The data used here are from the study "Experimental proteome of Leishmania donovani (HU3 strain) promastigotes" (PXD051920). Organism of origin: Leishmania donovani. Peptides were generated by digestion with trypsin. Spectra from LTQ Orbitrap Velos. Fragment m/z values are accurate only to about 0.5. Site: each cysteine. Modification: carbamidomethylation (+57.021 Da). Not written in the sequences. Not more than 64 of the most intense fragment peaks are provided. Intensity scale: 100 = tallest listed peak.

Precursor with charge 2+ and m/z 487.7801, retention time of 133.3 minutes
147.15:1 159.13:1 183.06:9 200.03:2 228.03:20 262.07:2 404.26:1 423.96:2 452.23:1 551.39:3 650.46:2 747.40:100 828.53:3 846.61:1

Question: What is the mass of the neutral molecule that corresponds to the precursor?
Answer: Subtract 1.00728 from the m/z and multiply the result by 2: 973.546 Da.

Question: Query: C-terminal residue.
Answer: That is lysine (K).

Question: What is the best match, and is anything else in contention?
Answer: AGVPVFAWK, 0.99

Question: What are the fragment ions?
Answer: 747.40 -> y(6), 228.03 -> b(3), 551.39 -> y(4), 828.53 -> b(8), 423.96 -> y(7)(2+), 404.26 -> y(3), 159.13 -> imm. W, 147.15 -> y(1)

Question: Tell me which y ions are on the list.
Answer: y1, y3, y4, y6 and y7.